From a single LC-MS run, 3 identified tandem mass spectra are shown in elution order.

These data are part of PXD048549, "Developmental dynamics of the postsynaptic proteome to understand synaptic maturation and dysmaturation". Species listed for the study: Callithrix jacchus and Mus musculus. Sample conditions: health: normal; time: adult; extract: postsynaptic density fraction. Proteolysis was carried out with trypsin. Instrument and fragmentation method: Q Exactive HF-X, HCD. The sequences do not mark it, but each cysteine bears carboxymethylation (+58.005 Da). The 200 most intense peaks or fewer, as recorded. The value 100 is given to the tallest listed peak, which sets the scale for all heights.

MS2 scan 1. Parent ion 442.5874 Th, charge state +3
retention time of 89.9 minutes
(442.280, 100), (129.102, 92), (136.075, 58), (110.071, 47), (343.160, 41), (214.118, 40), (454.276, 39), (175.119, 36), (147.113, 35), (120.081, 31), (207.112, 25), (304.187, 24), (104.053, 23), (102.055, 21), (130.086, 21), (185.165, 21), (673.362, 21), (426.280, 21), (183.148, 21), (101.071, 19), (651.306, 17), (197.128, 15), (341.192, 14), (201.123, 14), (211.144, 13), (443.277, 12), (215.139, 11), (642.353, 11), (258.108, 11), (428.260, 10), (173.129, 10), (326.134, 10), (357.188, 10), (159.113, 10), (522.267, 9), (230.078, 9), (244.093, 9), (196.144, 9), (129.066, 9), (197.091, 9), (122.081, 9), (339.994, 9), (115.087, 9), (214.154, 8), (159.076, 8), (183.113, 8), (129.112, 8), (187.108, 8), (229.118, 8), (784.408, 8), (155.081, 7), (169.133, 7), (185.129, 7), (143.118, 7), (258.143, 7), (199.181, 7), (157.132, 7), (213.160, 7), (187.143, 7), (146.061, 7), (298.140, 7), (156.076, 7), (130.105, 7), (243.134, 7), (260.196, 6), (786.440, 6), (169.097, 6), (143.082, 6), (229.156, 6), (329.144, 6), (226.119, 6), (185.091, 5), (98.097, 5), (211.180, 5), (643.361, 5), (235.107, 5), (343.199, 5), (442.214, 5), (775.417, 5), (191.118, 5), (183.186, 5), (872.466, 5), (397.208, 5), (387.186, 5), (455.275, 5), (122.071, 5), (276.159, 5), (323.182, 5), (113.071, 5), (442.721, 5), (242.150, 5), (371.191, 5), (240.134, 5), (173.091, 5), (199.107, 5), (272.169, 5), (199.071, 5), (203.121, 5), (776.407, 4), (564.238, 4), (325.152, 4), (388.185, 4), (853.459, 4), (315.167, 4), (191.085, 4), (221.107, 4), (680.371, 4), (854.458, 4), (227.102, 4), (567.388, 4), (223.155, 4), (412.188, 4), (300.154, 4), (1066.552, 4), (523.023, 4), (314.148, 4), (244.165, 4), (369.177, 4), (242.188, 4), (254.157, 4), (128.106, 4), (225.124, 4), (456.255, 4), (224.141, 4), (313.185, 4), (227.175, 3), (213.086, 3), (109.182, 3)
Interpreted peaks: 147.113: y1 | 260.196: y2 | 775.417: y6 | 872.466: y7 | 254.157: b2 | 341.192: b3 | 454.276: b4 | 680.371: b6 | 1066.552: b9 | 129.102: y1-18 | 130.086: y1-17 | 242.188: y2-18 | 323.182: b3-18 | 129.112: a1 | 426.280: a4 | 102.055: Imm-E | 130.105: y1-18 iso1 | 455.275: b4 iso1
Putative peptide: RPSLPEEEKLK [90%]

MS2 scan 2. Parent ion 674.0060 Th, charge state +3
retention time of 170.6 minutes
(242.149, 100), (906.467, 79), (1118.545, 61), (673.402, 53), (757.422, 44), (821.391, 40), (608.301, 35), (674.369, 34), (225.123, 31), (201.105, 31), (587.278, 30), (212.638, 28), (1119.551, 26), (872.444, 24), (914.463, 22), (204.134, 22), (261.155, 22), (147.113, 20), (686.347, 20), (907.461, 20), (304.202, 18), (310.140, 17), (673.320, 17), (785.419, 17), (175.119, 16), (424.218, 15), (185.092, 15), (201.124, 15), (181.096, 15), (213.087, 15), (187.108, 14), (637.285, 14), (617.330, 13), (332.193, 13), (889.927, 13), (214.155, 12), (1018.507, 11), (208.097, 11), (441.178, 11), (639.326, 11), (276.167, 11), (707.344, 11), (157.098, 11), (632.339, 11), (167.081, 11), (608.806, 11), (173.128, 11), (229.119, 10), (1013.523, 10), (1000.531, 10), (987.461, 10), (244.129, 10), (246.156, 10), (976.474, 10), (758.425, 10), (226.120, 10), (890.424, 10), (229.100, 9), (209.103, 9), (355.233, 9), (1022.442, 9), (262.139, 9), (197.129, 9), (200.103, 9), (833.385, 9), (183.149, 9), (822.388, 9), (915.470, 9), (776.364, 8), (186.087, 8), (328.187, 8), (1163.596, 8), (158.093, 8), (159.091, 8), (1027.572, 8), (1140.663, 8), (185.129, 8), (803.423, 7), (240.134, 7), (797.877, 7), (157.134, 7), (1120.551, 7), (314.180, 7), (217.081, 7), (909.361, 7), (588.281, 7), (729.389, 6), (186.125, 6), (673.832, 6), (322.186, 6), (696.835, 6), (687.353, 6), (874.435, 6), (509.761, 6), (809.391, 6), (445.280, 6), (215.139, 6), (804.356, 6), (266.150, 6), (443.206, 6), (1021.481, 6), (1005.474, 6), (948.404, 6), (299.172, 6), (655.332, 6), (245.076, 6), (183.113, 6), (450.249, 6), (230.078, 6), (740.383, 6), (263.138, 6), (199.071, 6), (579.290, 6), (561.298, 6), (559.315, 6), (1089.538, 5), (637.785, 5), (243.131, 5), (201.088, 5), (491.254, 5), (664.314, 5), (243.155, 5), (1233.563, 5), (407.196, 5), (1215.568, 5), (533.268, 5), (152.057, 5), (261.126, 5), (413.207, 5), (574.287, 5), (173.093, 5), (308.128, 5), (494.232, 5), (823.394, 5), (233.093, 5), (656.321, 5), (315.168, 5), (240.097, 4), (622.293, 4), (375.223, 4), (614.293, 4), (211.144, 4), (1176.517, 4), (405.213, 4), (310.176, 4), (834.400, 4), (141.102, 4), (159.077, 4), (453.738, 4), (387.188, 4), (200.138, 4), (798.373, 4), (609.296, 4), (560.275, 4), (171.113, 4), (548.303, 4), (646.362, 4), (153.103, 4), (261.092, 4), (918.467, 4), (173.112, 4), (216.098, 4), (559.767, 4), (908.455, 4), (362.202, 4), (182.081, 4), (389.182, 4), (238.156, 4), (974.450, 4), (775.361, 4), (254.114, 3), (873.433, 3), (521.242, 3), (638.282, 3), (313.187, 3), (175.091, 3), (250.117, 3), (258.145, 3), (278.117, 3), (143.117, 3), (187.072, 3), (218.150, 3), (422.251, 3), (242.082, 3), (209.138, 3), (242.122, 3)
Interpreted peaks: 147.113: y1 | 204.134: y2 | 332.193: y3 | 445.280: y4 | 559.315: y5 | 757.422: y7 | 872.444: y8 | 1000.531: y9 | 1163.596: y10 | 639.326: y11^2 | 696.835: y12^2 | 797.877: y14^2 | 833.385: y15^2 | 889.927: y16^2 | 242.149: b2 | 355.233: b3 | 186.125: y2-18 | 187.108: y2-17 | 314.180: y3-18 | 315.168: y3-17 | 740.383: y7-17 | 225.123: b2-17 | 214.155: a2 | 299.172: internal-LQG | 313.187: internal-QIA | 387.188: internal-IASD | 243.155: b2 iso1 | 758.425: y7 iso1 | 798.373: y14^2 iso1 | 890.424: y16^2 iso1
Putative peptide: LQIASDDNYKDPTNLQGK [99%]
Looks chimeric with: MPPDPYLQETR (2+), giving 175.119: y1 | 229.100: b2 | 276.167: y2 | 441.178: b4 | 533.268: y4 | 906.467: y7 | 1118.545: y9

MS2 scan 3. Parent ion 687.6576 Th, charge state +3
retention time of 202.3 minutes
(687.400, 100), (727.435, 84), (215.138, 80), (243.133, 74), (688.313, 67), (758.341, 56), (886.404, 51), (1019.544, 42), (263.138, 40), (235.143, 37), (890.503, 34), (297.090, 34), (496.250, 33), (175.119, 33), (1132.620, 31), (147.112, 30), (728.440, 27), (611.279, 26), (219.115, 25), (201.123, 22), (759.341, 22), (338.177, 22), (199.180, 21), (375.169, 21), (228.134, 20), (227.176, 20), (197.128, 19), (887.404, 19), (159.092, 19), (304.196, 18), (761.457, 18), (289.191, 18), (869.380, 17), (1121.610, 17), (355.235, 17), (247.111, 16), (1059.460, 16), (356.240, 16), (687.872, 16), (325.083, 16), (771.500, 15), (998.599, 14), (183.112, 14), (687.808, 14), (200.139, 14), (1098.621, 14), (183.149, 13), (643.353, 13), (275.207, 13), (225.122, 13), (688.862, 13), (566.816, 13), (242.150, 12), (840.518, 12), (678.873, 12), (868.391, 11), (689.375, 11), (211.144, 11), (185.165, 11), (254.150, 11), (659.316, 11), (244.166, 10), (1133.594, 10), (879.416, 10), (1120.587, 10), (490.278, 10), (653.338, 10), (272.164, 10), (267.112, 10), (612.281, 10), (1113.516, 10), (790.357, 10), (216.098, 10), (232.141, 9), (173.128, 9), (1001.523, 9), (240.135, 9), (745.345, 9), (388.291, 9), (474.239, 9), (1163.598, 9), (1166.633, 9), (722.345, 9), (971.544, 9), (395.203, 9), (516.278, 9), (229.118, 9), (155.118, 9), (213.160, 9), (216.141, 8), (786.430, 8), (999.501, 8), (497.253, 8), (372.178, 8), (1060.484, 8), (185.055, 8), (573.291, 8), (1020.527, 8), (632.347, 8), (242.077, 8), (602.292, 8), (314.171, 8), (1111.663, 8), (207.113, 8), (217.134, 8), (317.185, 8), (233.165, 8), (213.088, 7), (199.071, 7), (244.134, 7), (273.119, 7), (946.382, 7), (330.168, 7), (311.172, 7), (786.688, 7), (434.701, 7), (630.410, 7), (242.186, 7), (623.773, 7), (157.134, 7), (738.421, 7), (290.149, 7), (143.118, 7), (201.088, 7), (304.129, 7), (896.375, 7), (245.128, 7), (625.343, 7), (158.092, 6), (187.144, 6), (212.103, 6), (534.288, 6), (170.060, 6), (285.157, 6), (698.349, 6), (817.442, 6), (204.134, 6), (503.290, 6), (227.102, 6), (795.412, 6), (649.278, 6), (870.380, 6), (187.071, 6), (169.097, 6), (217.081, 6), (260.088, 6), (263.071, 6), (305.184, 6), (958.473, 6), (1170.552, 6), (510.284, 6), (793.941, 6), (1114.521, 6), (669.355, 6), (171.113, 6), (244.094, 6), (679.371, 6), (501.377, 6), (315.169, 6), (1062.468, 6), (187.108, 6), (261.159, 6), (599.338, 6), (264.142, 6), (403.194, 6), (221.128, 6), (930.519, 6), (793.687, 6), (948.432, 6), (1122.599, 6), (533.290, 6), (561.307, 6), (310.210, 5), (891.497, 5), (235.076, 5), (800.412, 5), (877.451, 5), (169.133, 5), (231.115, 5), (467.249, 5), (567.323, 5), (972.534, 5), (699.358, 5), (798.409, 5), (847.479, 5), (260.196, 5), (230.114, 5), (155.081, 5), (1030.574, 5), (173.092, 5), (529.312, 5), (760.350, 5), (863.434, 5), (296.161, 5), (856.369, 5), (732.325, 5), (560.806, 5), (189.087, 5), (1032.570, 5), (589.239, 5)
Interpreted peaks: 175.119: y1 | 232.141: y2 | 395.203: y3 | 496.250: y4 | 611.279: y5 | 758.341: y6 | 886.404: y7 | 1113.516: y9 | 1170.552: y10 | 247.111: b2 | 375.169: b3 | 474.239: b4 | 602.292: b5 | 659.316: b6 | 790.357: b7 | 948.432: b9 | 1062.468: b10 | 158.092: y1-17 | 868.391: y7-18 | 869.380: y7-17 | 434.701: y7-18^2 | 183.112: b2-64 | 311.172: b3-64 | 219.115: a2 | 273.119: internal-TGN | 285.157: internal-VQG | 497.253: y4 iso1 | 612.281: y5 iso1 | 759.341: y6 iso1 | 760.350: y6 iso2 | 870.380: y7-17 iso1 | 887.404: y7 iso1 | 1114.521: y9 iso1
Putative peptide: M(ox)VQVQGMTGNIQFDTYGR [99%]